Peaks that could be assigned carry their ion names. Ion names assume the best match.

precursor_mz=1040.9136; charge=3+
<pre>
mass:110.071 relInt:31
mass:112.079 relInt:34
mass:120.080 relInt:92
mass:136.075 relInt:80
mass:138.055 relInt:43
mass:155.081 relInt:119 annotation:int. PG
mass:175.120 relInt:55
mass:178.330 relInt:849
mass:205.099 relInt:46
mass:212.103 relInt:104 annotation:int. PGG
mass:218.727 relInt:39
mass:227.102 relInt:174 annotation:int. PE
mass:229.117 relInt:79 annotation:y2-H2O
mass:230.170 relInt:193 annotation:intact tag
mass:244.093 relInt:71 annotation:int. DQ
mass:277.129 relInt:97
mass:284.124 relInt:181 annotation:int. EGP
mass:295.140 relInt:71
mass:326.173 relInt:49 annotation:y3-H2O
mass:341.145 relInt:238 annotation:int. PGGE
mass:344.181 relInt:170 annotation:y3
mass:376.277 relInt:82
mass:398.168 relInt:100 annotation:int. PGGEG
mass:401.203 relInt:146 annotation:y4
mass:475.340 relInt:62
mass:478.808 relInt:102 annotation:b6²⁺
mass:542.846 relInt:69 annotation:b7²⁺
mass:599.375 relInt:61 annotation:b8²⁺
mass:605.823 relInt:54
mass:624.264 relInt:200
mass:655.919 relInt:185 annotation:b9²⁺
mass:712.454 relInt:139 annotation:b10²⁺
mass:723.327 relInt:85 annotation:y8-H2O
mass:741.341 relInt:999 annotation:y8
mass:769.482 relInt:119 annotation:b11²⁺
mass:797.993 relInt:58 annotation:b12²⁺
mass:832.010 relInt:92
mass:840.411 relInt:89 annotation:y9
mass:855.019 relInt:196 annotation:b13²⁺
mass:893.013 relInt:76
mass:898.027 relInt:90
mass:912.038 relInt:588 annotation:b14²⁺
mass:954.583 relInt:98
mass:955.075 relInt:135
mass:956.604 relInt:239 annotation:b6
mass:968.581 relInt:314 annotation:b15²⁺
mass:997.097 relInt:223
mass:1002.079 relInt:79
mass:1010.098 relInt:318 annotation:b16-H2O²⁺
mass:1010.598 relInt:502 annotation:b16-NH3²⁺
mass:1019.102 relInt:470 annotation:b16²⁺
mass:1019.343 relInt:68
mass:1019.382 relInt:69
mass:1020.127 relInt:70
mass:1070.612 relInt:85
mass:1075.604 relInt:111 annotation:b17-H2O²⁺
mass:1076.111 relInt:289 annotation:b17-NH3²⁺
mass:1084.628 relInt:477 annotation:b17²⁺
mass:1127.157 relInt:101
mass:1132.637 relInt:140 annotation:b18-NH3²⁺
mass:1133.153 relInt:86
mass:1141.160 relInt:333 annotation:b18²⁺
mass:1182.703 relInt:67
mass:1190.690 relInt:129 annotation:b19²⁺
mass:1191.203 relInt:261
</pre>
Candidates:
#1 RITK(+229.16)LDQILLNGNNITMLVPGGEGPEV | high
Theoretical neutral mass: 3119.7216 Da
Precursor mass error: -0.8 ppm
Share of listed intensity explained: 69%

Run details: Derived from Homo sapiens. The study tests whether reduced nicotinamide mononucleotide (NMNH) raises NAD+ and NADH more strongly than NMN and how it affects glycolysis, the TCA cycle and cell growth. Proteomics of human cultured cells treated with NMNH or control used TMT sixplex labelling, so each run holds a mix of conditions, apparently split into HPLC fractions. Recorded for this sample: material: cultured cells. Digestion protease: trypsin. Fragmentation: HCD; instrument: Orbitrap Fusion Lumos.